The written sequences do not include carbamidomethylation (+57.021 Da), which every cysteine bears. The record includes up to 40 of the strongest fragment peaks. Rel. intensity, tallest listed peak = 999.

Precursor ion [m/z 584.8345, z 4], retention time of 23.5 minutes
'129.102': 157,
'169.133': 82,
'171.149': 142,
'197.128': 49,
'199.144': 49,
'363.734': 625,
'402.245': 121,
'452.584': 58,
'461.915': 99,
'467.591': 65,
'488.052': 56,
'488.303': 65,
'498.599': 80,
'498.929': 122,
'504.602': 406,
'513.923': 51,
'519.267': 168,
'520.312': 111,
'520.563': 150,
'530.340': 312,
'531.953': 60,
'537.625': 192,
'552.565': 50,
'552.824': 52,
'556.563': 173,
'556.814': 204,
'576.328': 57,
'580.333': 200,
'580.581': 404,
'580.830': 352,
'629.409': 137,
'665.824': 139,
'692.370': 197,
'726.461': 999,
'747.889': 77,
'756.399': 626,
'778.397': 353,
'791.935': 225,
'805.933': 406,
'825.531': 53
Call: EEERRKKEQAVQVPVKGRGL
Certainty: fairly confident, 90%
Molecular formula: C99H174N34O31 | Precursor mass error: +0.2 ppm | Backbone bonds with an ion: 8 of 19 | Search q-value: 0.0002 | Protein match: Protein PRRC2B (PRRC2B, Q5JSZ5) | Protein positions: 1575-1594 | Organism: Homo sapiens | Order taken from the database: R4-V11, G17-L20
Identified fragments: int(VP-CO) = 169.13, int(VP) = 197.13, y7++ = 363.73, y4 = 402.25, b11+++ = 461.92, y17++++ = 488.05, y17++++ 13C = 488.30, b12+++ = 504.60, y18++++ = 520.31, y18++++ 13C = 520.56, y5 = 530.34, b13+++ = 537.63, precursor-H2O++++ = 580.33, precursor-NH3++++ = 580.58, precursor-NH3++++ 13C = 580.83, y6 = 629.41, b11++ = 692.37, y7 = 726.46, b12-NH3++ = 747.89, b12++ = 756.40, b13++ = 805.93, y8 = 825.53

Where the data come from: Origin (species): Homo sapiens. The study asks whether arginines in the RG-rich regions of the human RNA-binding protein PRRC2B are methylated. HA-tagged PRRC2B was immunoprecipitated from transfected HEK 293T cells, digested with chymotrypsin and analysed by LC-MS/MS to map methylated arginines. Recorded for this sample: strain: HEK 293T; extract: chymotrypsin digest. enzyme=chymotrypsin. Fragmentation was carried out by HCD, with Q Exactive as the instrument.